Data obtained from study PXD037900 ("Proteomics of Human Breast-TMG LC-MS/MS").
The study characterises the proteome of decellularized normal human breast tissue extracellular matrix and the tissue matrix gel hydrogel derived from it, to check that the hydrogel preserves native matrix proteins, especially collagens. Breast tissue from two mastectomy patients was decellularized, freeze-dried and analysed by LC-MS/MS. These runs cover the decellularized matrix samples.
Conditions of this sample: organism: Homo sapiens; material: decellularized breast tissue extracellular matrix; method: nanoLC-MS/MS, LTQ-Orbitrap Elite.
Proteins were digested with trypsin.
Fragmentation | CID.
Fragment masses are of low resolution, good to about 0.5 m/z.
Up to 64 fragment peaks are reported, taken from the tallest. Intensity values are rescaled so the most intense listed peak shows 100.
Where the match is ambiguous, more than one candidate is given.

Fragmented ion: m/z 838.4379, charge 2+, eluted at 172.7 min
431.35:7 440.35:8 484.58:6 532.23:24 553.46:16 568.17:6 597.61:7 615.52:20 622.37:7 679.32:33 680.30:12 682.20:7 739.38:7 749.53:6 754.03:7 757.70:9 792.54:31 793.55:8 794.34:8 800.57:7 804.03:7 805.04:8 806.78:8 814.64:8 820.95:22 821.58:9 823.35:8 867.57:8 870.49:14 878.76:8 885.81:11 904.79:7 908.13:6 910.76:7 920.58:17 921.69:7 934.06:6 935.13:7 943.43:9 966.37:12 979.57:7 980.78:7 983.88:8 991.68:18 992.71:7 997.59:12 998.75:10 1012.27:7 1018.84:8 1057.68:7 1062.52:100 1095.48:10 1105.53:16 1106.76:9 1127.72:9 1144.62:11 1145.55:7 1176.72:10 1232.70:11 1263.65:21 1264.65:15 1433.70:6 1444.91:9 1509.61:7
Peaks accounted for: 431.35 y4+, 532.23 y5+, 679.32 y6+, 792.54 y7+, 920.58 y8+, 991.68 y9+, 1105.53 y10+, 1176.72 y11+, 1263.65 y12+, 997.59 b10+, 1144.62 b11+, 1444.91 b14+, 739.38 b8-NH3+, 867.57 b9-NH3+, 979.57 b10-H2O+, 1127.72 b11-NH3+, 553.46 b6-H2O+ or y10++, 680.30 y6+ M+1, 793.55 y7+ M+1, 921.69 y8+ M+1, 992.71 y9+ M+1, 1145.55 b11+ M+1, 1264.65 y12+ M+1
Proposed peptides:
* ADLLSANAQIFTAQGR: very high, 99%
Molecular formula: C72H118N22O24
Calculated monoisotopic mass: 1674.8689 Da
Precursor error: -4.6 ppm
Share of listed intensity explained: 41%
Backbone bonds with an ion: 10 of 15
Precursor neutral mass: 1674.861 Da